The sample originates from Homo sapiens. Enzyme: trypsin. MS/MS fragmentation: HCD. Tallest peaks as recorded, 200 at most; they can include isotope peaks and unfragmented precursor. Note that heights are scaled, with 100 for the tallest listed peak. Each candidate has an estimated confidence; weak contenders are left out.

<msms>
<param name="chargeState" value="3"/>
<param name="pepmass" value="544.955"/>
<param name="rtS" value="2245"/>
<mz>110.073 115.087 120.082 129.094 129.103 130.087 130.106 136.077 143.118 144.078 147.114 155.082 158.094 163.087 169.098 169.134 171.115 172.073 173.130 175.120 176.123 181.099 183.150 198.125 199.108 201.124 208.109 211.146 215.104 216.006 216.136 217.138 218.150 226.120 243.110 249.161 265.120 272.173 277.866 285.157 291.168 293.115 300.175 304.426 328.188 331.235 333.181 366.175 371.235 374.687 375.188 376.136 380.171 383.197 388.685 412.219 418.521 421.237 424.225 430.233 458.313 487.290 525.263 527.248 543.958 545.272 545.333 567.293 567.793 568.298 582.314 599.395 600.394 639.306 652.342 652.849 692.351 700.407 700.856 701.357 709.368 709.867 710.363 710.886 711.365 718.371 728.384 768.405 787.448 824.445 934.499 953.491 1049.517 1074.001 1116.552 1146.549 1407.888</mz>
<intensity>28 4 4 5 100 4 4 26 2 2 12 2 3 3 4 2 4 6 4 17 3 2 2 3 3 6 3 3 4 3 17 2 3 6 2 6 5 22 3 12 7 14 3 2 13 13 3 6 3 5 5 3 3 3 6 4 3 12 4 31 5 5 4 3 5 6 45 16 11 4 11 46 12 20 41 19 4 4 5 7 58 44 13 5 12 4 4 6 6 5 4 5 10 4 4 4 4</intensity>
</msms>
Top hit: SKNGLYEIENGRPR, 0.99
Mods: none; Matched intensity: 39%; Bond coverage: 8 of 13; Protein match: ADP-ribose pyrophosphatase, mitochondrial (NUDT9, Q9BW91); Taxon: Homo sapiens; Precursor neutral mass: 1631.843 Da; Residues whose order the peaks leave open: S1-K2, G4-L5, Y6-E7, N10-R12
Labelled peaks: 136.077 [Y immonium], 158.094 [y1-NH3], 175.120 [y1], 176.123 [y1 isotope], 198.125 [b2-H2O], 199.108 [b2-NH3], 216.136 [b2], 217.138 [b2 isotope], 272.173 [y2], 285.157 [int(NGL)], 300.175 [y5++], 421.237 [y7++], 567.293 [y9++], 567.793 [y9++ isotope], 568.298 [y9++ 2nd isotope], 582.314 [y5-NH3], 652.342 [y11++], 652.849 [y11++ isotope], 700.856 [y12-NH3++], 701.357 [y12-NH3++ isotope], 709.368 [y12++], 709.867 [y12++ isotope], 710.363 [y12++ 2nd isotope], 728.384 [y6], 824.445 [y7-NH3], 953.491 [y8-NH3], 1116.552 [y9-NH3]